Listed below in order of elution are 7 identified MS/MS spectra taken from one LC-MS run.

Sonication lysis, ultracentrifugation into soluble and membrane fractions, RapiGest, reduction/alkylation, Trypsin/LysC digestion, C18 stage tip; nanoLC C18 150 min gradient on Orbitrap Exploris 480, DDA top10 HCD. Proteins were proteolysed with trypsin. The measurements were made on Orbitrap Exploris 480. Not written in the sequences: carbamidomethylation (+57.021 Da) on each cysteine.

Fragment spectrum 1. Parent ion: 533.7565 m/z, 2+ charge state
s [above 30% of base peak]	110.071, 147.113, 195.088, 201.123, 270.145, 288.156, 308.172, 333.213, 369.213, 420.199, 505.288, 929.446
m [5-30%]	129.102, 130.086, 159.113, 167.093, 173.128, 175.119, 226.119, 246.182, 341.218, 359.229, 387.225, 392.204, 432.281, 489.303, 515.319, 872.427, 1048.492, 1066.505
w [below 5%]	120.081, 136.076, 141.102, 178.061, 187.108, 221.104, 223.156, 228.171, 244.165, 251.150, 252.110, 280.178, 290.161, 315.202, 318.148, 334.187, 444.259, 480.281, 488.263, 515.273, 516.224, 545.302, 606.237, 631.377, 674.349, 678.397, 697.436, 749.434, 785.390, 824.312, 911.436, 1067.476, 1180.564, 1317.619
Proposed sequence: HGSFNVSYR [99%]
Share of listed intensity explained: 24%; Bonds covered: 4 of 8; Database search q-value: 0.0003; Measured neutral mass: 1065.498 Da
Peak annotations:
175.119,y_1+
785.390,y_6+
872.427,y_7+
929.446,y_8+
195.088,b_2+
911.436,y_8-H2O+
167.093,a_2+
1066.505,parent+
110.071,imm H
120.081,imm F
136.076,imm Y

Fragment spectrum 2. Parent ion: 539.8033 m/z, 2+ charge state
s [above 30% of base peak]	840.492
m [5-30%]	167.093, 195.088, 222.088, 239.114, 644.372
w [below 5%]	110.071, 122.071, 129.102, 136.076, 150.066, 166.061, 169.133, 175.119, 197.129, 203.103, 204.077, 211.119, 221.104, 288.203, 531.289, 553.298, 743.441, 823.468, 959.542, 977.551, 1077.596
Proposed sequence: THPVLNELR [99%]
Share of listed intensity explained: 82%; Bonds covered: 7 of 8; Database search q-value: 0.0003; Measured neutral mass: 1077.592 Da
Peak annotations:
175.119,y_1+
288.203,y_2+
531.289,y_4+
644.372,y_5+
743.441,y_6+
840.492,y_7+
977.551,y_8+
239.114,b_2+
823.468,y_7-NH3+
959.542,y_8-H2O+
221.104,b_2-H2O+
211.119,a_2+
169.133,PV-CO internal
197.129,PV internal
553.298,PVLNE internal
110.071,imm H

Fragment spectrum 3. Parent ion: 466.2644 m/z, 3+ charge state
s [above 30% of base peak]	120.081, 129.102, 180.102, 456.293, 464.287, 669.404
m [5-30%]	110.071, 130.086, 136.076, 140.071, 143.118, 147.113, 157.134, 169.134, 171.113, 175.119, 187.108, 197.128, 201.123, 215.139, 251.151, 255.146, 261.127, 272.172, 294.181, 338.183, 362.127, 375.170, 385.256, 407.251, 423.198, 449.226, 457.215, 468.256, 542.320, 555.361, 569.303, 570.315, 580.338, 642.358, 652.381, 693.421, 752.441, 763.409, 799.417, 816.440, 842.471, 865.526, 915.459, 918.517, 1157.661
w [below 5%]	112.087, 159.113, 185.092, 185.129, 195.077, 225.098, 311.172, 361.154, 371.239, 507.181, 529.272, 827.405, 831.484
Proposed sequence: IAEIQTVIAHSSK [90%]
Share of listed intensity explained: 14%; Bonds covered: 5 of 12; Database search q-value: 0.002; Measured neutral mass: 1395.771 Da
Peak annotations:
147.113,y_1+
529.272,y_5+
642.358,y_6+
842.471,y_8+
185.129,b_2+
129.102,y_1-H2O+
130.086,y_1-NH3+
157.134,a_2+
110.071,imm H
Probably mixed in: LM[Oxidation]NVALPR (2+, m/z 465.27): y_1+ 175.119, b_2+ 261.127, y_2+ 272.172, b_3+ 375.170, y_3+ 385.256, y_4+ 456.293, y_5+ 555.361, y_6+ 669.404, y_7+ 816.440

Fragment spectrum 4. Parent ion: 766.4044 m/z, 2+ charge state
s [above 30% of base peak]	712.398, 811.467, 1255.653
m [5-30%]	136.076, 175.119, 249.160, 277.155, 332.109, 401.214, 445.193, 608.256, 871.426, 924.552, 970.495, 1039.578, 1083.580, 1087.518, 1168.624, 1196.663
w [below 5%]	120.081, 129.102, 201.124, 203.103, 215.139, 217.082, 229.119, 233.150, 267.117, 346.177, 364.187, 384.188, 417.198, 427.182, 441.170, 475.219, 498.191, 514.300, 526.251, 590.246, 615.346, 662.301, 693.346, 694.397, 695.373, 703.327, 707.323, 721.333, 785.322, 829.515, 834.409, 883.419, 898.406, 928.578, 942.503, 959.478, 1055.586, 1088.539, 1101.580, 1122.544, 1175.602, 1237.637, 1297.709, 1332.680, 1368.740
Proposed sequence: YLSEDIVPTLPER [99%]
Share of listed intensity explained: 78%; Bonds covered: 11 of 12; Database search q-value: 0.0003; Measured neutral mass: 1530.794 Da
Peak annotations:
175.119,y_1+
401.214,y_3+
514.300,y_4+
615.346,y_5+
712.398,y_6+
811.467,y_7+
924.552,y_8+
1039.578,y_9+
1168.624,y_10+
1255.653,y_11+
1368.740,y_12+
277.155,b_2+
364.187,b_3+
608.256,b_5+
384.188,y_3-NH3+
695.373,y_6-NH3+
1237.637,y_11-H2O+
346.177,b_3-H2O+
475.219,b_4-H2O+
590.246,b_5-H2O+
703.327,b_6-H2O+
249.160,a_2+
201.124,LS internal
215.139,TL internal
217.082,SE internal
229.119,DI internal
332.109,SED internal
445.193,LSED internal
136.076,imm Y

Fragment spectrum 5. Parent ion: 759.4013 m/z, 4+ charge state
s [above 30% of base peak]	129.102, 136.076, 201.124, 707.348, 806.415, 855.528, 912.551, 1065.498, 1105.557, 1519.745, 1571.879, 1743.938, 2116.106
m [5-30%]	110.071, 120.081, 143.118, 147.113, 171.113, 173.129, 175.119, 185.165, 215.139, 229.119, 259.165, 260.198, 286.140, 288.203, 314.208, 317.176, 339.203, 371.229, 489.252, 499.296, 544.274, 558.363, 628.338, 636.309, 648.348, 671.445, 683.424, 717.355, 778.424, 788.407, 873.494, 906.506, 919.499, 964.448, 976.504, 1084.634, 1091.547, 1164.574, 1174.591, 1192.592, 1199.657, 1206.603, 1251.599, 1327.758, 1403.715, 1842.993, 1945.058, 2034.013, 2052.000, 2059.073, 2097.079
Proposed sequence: GTPTHAAAVIGDTVGDPFKDTAGPSLNALIK [99%]
Share of listed intensity explained: 65%; Bonds covered: 19 of 30; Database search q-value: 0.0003; Measured neutral mass: 3033.576 Da
Peak annotations:
147.113,y_1+
260.198,y_2+
558.363,y_5+
671.445,y_6+
855.528,y_8+
912.551,y_9+
1084.634,y_11+
1199.657,y_12+
1327.758,y_13+
1571.879,y_15+
1743.938,y_17+
1842.993,y_18+
2059.073,y_20+
2116.106,y_21+
636.309,b_7+
707.348,b_8+
806.415,b_9+
919.499,b_10+
1091.547,b_12+
1192.592,b_13+
2052.000,b_21+
129.102,y_1-H2O+
371.229,y_7-NH3++
788.407,b_9-H2O+
1174.591,b_13-H2O+
778.424,a_9+
143.118,AV-CO internal
171.113,AV internal
173.129,TV-CO internal
201.124,TV internal
286.140,IGD internal
110.071,imm H
120.081,imm F

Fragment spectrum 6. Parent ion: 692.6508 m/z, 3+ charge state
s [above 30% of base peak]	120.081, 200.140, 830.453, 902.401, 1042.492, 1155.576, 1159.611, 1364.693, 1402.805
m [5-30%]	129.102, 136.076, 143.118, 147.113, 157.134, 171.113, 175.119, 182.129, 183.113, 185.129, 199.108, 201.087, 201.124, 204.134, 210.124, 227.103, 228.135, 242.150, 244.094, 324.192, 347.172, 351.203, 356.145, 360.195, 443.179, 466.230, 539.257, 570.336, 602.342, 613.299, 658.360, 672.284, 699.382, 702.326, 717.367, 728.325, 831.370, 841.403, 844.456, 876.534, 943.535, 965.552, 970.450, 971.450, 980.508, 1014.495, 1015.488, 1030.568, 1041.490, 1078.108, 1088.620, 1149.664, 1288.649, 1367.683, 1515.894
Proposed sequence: NEEADLFNQLAEYYNSR [99%]
Share of listed intensity explained: 17%; Bonds covered: 8 of 16; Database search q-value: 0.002; Measured neutral mass: 2074.931 Da
Peak annotations:
175.119,y_1+
539.257,y_4+
702.326,y_5+
831.370,y_6+
902.401,y_7+
1015.488,y_8+
244.094,b_2+
672.284,b_6+
120.081,imm F
136.076,imm Y
Probably mixed in: QVIAELDFDFGK (2+, m/z 691.35): y_1+ 147.113, y_2+ 204.134, b_2+ 228.135, y_3+ 351.203, y_4+ 466.230, y_5+ 613.299, y_6+ 728.325, y_8+ 970.450, y_9+ 1041.490

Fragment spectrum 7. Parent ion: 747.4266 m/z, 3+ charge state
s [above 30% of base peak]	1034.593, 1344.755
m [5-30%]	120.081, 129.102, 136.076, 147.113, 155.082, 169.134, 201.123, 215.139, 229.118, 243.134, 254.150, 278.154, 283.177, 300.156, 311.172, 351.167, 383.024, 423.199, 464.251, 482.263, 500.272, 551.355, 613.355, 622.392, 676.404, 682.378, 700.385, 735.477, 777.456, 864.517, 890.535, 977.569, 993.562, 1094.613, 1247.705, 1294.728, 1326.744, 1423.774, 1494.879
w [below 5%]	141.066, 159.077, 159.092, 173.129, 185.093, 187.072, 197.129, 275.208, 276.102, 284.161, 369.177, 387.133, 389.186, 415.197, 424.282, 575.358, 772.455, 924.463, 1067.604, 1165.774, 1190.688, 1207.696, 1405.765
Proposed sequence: EVASLISPVPGGVGSLTTALIMK [99%]
Share of listed intensity explained: 62%; Bonds covered: 16 of 22; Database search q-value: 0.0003; Measured neutral mass: 2239.258 Da
Peak annotations:
147.113,y_1+
278.154,y_2+
575.358,y_5+
676.404,y_6+
777.456,y_7+
890.535,y_8+
977.569,y_9+
1034.593,y_10+
1190.688,y_12+
1247.705,y_13+
1344.755,y_14+
229.118,b_2+
300.156,b_3+
500.272,b_5+
613.355,b_6+
700.385,b_7+
993.562,b_10+
129.102,y_1-H2O+
1326.744,y_14-H2O+
369.177,b_4-H2O+
482.263,b_5-H2O+
682.378,b_7-H2O+
201.123,a_2+
141.066,AS-H2O internal
155.082,PG internal
159.077,AS internal
169.134,PV-CO internal
185.093,SP internal
197.129,PV internal
215.139,LT internal
254.150,VPG internal
284.161,SPV internal
311.172,VPGG internal